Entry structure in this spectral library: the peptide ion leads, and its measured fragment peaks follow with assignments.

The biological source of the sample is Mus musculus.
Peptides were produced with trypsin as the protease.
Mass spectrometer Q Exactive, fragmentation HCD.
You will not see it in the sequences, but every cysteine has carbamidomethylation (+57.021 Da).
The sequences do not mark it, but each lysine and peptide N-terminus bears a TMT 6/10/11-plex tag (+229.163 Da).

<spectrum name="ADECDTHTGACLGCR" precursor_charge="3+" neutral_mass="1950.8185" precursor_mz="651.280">
<masses>110.071 112.087 116.017 133.043 158.092 159.091 160.043 167.092 175.119 178.053 193.108 195.087 210.025 211.119 218.059 221.103 230.170 239.113 273.212 278.124 289.096 301.207 312.178 318.123 375.144 392.170 416.233 474.239 488.228 505.254 506.721 507.223 515.726 517.281 529.723 545.276 557.245 557.747 580.247 599.291 599.753 608.757 614.297 632.309 645.274 665.284 677.311 705.306 708.838 736.321 748.349 793.343 803.384 819.327 820.333 850.363 876.379 877.355 893.385 894.390 903.371 921.381 943.435 1031.448</masses>
<heights>100 3 3 11 5 3 2 3 14 16 3 5 6 5 3 3 10 16 3 2 3 5 4 5 5 6 16 2 3 4 3 8 5 3 3 11 2 3 2 2 3 2 4 2 4 6 3 5 13 6 4 34 2 2 46 4 5 7 6 37 9 17 2 5</heights>
<ion>"Imm-H" "Imm-R-NH3" "" "Imm-C(cam)" "y1-NH3" "" "" "" "y1" "" "" "" "" "int TH-CO" "int GC" "int TH-H2O" "tag ion" "int TH" "a1" "" "int GAC" "b1" "" "y2-NH3" "y3-NH3" "y3" "b2" "" "y4-NH3" "y4" "" "y9-H2O^2" "" "a3" "b7^2" "b3" "" "y10-H2O^2" "b8^2" "" "b9-H2O^2" "b9^2" "" "" "precursor-H2O^3" "y5" "a4" "b4" "" "y6" "" "y7" "" "" "b5" "" "y8-H2O" "" "a6" "y8" "b6-H2O" "b6" "" "y9"</ion>
</spectrum>
Confidence: secure, 99%

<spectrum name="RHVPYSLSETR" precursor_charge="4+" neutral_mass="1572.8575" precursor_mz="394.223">
<masses>101.071 102.056 110.072 112.087 115.087 116.071 120.081 134.045 136.076 143.082 158.093 164.971 165.382 169.134 173.129 175.119 185.165 213.135 230.170 233.128 248.181 256.150 257.792 258.091 258.390 259.140 262.169 276.167 288.203 297.705 301.244 311.703 329.238 337.554 360.229 372.768 376.276 385.758 401.286 405.210 427.764 430.277 441.761 458.112 458.282 459.302 459.531 471.280 476.272 485.277 492.241 515.351 555.334 605.373 626.407 628.435 633.417 659.879 661.101 661.554 1030.776 1031.527 1033.162 1033.932</masses>
<heights>5 9 55 5 17 7 16 22 8 9 12 6 6 6 6 36 5 5 50 5 16 13 6 5 7 6 6 27 12 10 8 18 20 6 13 27 18 10 5 8 20 12 18 5 100 5 5 16 18 6 26 11 31 5 6 8 6 7 6 6 5 6 7 6</heights>
<ion>"" "Imm-E" "Imm-H" "Imm-R-NH3" "" "" "" "" "Imm-Y" "" "y1-NH3" "" "" "" "" "y1" "" "" "tag ion" "" "" "" "" "" "" "y2-NH3" "b2^2" "y2" "" "" "" "b3^2" "" "" "b4^2" "" "" "" "" "y3" "" "" "b5^2" "" "" "" "" "" "b6-H2O^2" "b6^2" "y4" "" "" "b3-NH3" "" "" "" "" "" "" "" "" "" ""</ion>
</spectrum>
Confidence: secure, 99%

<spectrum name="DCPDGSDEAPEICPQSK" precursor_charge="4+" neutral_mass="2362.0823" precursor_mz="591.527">
<masses>101.071 102.055 110.071 115.087 116.017 133.043 136.076 156.077 167.081 169.097 173.092 175.119 185.055 199.107 203.066 213.087 217.082 226.118 227.102 230.170 242.077 242.150 245.077 248.180 270.108 274.122 287.180 298.140 312.192 315.259 336.198 340.186 343.254 344.713 345.197 357.213 376.275 387.132 409.208 424.728 463.307 472.222 477.232 478.323 489.359 500.217 505.227 506.317 574.339 594.319 653.381 688.418 717.306 774.328 827.553 833.364 843.348 848.449 861.359 958.376 976.387 1105.428 1158.458 1176.465</masses>
<heights>8 26 22 15 10 36 9 10 6 5 10 13 9 35 6 12 6 18 100 64 8 6 26 26 12 6 6 8 6 24 13 26 61 25 20 6 47 7 8 6 69 7 16 13 7 15 77 45 19 5 8 95 39 23 6 6 7 23 12 10 34 16 7 12</heights>
<ion>"Imm-Q" "Imm-E" "" "" "" "Imm-C(cam)" "" "" "" "int AP" "" "" "int SD-H2O" "int PE-CO" "int SD" "int PD" "int DE-CO" "int PQ" "int PE" "tag ion" "" "" "int DE" "" "int PDG" "int IC" "y3-H2O^2" "int EAP" "" "" "y4-NH3^2" "int PEI" "" "y4^2" "b1" "" "y1" "" "" "y5^2" "y2" "" "a2" "" "" "int PEIC" "b2" "" "y3-NH3" "y8^2" "" "y4" "b4" "b5" "" "a6" "b6-H2O" "y5" "b6" "b7-H2O" "b7" "b8" "b9-H2O" "b9"</ion>
</spectrum>
Confidence: secure, 99%

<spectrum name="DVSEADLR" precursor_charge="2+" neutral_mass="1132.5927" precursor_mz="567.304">
<masses>102.055 110.071 112.087 115.087 116.071 156.113 157.108 158.092 175.119 186.153 188.159 201.123 217.082 229.154 230.170 248.180 253.165 270.192 271.176 273.212 288.203 304.161 345.197 386.203 403.146 416.270 444.265 474.266 503.303 513.287 531.297 632.344 642.329 660.339 690.341 690.431 703.381 731.376 774.417 789.409 828.392 846.403 904.434 975.475 976.472 978.482</masses>
<heights>2 1 3 2 3 6 1 9 31 1 1 2 1 1 9 1 2 1 8 4 100 1 20 1 1 6 8 2 1 1 7 4 1 13 2 1 1 7 3 8 1 40 2 2 5 4</heights>
<ion>"Imm-E" "" "Imm-R-NH3" "" "" "" "y1-H2O" "y1-NH3" "y1" "" "" "" "int SE" "" "tag ion" "" "" "y2-H2O" "y2-NH3" "" "y2" "" "b1" "y3-NH3" "int SEAD" "a2" "b2" "y4" "a3" "b3-H2O" "b3" "a4" "b4-H2O" "b4" "y6" "" "a5" "b5" "" "y7" "b6-H2O" "b6" "" "" "" ""</ion>
</spectrum>
Confidence: secure, 99%

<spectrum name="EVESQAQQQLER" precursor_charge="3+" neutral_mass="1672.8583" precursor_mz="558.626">
<masses>101.071 102.055 105.066 110.071 112.087 116.071 136.075 146.092 153.066 155.081 158.092 175.119 181.060 183.076 198.087 199.071 200.103 213.087 216.098 230.170 239.114 240.098 248.180 257.124 269.124 287.134 294.165 304.161 328.675 331.217 337.189 337.680 351.129 359.212 368.156 376.275 392.208 417.245 430.286 458.280 460.749 463.307 473.328 526.312 526.813 527.293 528.276 545.303 587.323 646.360 655.350 656.342 668.334 673.363 674.356 691.382 767.367 774.418 784.396 801.420 802.414 837.421 855.432 872.457</masses>
<heights>53 34 13 32 8 7 9 6 6 7 11 71 10 10 12 8 13 15 14 33 10 21 20 11 9 10 7 24 10 9 7 6 8 42 11 20 9 24 12 70 9 8 32 23 24 7 8 27 100 8 10 45 9 49 38 17 8 13 30 31 40 6 7 29</heights>
<ion>"Imm-Q" "Imm-E" "" "" "Imm-R-NH3" "" "" "" "" "" "y1-NH3" "y1" "" "" "int SQ-H2O" "" "int QA" "" "int SQ" "tag ion" "" "" "" "int QQ" "" "y2-NH3" "" "y2" "" "a1" "y5^2" "" "" "b1" "" "" "y6-H2O^2" "y3" "a2" "b2" "" "" "" "" "" "y4-H2O" "y4-NH3" "y4" "b3" "a4" "y5-H2O" "b4-H2O" "" "y5" "b4" "" "" "a5" "b5-H2O" "y6" "b5" "" "b6-H2O" "y7"</ion>
</spectrum>
Confidence: secure, 99%